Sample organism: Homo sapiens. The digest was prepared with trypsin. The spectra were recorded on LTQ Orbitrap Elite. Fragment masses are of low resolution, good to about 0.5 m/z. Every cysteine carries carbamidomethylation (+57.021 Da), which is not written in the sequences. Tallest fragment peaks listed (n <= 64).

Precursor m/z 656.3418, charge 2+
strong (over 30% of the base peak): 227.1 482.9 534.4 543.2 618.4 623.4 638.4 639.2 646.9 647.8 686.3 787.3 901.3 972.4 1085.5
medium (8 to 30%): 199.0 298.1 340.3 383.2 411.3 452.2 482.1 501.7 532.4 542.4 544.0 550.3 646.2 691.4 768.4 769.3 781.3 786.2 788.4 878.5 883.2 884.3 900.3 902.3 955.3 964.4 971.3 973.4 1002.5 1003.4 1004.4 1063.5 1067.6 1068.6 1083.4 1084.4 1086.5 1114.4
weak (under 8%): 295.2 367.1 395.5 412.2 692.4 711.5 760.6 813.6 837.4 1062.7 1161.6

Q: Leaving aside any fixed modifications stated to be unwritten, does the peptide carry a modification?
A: Yes: oxidation on M8 and a SILAC label on K12.

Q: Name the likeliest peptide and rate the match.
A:
1) ILIANTGM[Oxidation]DTDK[Label:2H(4)] (confidence 99%)

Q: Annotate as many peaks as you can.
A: 367.1 y3; 482.1 y4; 686.3 y6; 787.3 y7; 901.3 y8; 972.4 y9; 1085.5 y10; 543.2 y10++; 227.1 b2; 340.3 b3; 411.3 b4; 1161.6 b11; 884.3 y8-NH3; 955.3 y9-NH3; 813.6 b8-NH3; 383.2 a4; 646.9 parent-H2O++; 412.2 b4 iso1; 788.4 y7 iso1; 902.3 y8 iso1; 973.4 y9 iso1; 1086.5 y10 iso1

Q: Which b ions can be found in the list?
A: b2, b3, b4 and b11.

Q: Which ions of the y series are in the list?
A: y3, y4, y6, y7, y8, y9 and y10.

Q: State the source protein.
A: T-complex protein 1 subunit beta (CCT2, P78371), residues 237 to 248.